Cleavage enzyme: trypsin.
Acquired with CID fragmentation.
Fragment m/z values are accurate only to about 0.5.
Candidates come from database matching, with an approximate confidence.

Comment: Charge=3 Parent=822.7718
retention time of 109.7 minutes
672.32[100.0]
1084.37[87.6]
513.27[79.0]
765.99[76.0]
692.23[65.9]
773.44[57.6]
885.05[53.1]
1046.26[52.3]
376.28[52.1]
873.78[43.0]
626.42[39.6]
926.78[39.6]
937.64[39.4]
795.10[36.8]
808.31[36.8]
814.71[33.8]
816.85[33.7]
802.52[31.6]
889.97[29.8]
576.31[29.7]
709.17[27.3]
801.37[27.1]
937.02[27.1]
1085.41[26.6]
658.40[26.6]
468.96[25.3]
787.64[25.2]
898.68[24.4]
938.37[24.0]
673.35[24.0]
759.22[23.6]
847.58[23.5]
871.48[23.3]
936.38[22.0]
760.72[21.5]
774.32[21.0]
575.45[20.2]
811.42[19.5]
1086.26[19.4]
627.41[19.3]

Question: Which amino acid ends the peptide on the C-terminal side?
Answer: K, lysine.

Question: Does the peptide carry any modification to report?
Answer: Yep: a TMT 6/10/11-plex tag on the N-terminus and a TMT 6/10/11-plex tag on K17.

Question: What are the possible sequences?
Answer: (tmt)-ANGEAPPAFPYWYFLHK(tmt) [99%]

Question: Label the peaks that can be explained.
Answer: 376.28 [y1]; 468.96 [y5++ or b8++]; 513.27 [y2]; 626.42 [y3]; 627.41 [y3 isotope]; 672.32 [b5]; 673.35 [b5 isotope]; 692.23 [y8++]; 765.99 [b12++]; 773.44 [y4]; 774.32 [y4 isotope]; 801.37 [y10++]; 816.85 [precursor-H2O+++]; 847.58 [b13++]; 936.38 [y5]; 1046.26 [b16++]

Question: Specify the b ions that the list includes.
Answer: b5, b12, b13 and b16.

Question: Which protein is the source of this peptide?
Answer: Isoform 3 of Elongation factor 1-delta (Eef1d, P57776-3), residues 307 to 323; it is shared, with other genes numbering 1.

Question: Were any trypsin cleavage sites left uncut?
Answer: Zero missed sites.